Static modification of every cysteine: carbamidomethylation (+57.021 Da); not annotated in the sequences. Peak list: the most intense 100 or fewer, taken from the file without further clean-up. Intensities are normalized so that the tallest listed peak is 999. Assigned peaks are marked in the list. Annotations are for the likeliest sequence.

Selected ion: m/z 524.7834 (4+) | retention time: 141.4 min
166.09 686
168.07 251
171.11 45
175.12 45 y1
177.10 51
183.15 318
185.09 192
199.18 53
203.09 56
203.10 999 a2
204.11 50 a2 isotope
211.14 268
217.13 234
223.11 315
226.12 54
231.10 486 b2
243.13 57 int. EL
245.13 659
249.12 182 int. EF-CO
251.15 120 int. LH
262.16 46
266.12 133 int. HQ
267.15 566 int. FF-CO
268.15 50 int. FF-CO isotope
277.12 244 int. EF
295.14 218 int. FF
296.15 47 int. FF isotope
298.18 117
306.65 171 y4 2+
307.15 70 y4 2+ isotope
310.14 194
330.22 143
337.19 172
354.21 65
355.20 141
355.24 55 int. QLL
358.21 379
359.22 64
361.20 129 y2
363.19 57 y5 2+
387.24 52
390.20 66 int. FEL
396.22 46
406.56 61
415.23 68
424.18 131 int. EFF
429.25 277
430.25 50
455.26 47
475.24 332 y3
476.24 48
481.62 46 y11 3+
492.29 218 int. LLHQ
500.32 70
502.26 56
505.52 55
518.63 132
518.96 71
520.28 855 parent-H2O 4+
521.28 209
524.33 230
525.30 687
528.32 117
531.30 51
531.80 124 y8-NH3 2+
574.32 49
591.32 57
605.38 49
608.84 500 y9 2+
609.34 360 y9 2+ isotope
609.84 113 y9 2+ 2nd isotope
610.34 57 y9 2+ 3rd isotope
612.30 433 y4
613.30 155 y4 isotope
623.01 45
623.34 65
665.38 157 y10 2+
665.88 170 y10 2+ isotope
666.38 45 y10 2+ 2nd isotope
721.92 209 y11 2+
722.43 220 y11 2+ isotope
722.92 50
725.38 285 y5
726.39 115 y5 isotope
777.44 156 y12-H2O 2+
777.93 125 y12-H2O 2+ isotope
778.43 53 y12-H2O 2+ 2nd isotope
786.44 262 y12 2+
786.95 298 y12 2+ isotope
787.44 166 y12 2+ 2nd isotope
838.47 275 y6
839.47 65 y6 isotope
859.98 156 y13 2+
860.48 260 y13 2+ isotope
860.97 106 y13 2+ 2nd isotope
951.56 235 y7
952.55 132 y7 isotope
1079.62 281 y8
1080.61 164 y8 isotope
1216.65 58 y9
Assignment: TEFFELLHQLLLHNWR
Match confidence: 0.99
Alternatives: n/a
Calculated mass: 2095.1003 Da
Precursor mass error: +2.0 ppm
From protein: Importin N-terminal domain-containing protein (NEMVEDRAFT_v1g205085, A7S0X1)
Position in protein: 923-938
Neutral mass: 2095.104 Da
Order not shown by the fragments: T1-E2

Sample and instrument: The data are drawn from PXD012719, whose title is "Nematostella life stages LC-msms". The specimen is from Nematostella vectensis. Enzyme: trypsin. The fragmentation method was HCD, and the measurements were made on Q Exactive.